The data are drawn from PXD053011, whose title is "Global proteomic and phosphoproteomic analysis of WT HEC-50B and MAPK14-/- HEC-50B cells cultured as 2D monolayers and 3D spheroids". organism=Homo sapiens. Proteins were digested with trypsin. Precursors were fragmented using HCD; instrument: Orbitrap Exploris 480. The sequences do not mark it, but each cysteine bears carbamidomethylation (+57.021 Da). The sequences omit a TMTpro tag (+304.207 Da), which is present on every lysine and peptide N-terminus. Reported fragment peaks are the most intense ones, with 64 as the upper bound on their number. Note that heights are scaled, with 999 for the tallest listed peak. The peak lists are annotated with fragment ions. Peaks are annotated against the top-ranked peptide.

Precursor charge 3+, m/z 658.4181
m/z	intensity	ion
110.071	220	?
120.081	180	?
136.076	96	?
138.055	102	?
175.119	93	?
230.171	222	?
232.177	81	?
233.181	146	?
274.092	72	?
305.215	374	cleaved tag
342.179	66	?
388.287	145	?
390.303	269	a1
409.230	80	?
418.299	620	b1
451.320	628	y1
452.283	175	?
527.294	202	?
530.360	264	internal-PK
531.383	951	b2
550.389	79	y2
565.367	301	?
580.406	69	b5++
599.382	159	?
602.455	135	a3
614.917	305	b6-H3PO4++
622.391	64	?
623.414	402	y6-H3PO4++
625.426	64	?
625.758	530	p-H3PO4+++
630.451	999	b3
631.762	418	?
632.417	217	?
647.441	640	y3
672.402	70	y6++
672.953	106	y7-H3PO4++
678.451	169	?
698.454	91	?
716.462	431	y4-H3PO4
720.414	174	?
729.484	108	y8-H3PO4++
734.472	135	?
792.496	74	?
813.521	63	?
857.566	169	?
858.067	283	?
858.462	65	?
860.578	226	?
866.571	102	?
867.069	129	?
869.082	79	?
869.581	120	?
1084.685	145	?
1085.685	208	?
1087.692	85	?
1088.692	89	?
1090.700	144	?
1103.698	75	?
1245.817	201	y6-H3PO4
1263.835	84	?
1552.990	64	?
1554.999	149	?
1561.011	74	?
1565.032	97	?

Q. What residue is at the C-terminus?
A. K, that is, lysine.

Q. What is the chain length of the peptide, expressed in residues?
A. It contains 9 residues.

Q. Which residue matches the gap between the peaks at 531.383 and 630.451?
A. That is a gap of 99.068, so it matches valine (V) (residue mass 99.068).

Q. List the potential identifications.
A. ILVPKS(ph)PVK
Confidence: 99%

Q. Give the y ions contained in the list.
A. y1, y2, y3 and y6.

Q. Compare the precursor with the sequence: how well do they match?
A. With a calculated m/z of 658.4175, the error comes to +0.9 ppm.

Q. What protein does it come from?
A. Chromodomain Y-like protein (CDYL, Q9Y232), residues 196 to 204.